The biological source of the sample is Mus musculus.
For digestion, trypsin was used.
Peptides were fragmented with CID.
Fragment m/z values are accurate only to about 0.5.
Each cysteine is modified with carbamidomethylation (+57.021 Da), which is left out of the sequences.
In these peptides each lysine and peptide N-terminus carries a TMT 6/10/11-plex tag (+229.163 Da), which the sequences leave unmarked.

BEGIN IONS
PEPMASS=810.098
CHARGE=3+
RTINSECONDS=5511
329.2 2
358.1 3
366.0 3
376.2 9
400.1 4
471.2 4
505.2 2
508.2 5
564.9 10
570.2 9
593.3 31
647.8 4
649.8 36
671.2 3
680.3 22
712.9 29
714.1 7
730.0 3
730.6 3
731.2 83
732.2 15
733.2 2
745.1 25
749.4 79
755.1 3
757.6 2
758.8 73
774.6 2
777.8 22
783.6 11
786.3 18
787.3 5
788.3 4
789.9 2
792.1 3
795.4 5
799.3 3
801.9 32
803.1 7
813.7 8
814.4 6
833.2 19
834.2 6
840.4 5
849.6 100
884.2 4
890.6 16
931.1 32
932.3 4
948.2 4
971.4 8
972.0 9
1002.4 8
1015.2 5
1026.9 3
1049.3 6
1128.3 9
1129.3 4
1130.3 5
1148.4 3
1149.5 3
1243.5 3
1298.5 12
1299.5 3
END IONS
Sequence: TPQQAEMLGLQAEAPEEK [very strong]
Matched intensity: 54% | Cleavages seen: 13 of 17 | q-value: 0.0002 | Protein: Zinc finger protein ZPR1 (Zpr1, Q62384) | Species: Mus musculus | Measured neutral mass: 2427.272 Da | Residues the ladder does not order: P2-A5, P15-E16
Ions assigned: {"y1-H2O": 358.1, "y4^2": 366.0, "y1": 376.2, "a2": 400.1, "y2": 505.2, "b9^2": 593.3, "b10^2": 649.8, "y4": 731.2, "y4 isotope": 732.2, "b12^2": 749.4, "b5": 755.1, "b13^2": 813.7, "b14^2": 849.6, "b6": 884.2, "y6": 931.1, "y6 isotope": 932.3, "y7": 1002.4, "b7": 1015.2, "b17^2": 1026.9, "y17^2": 1049.3, "b8": 1128.3, "b8 isotope": 1129.3, "y8": 1130.3, "y9": 1243.5, "b10": 1298.5, "b10 isotope": 1299.5}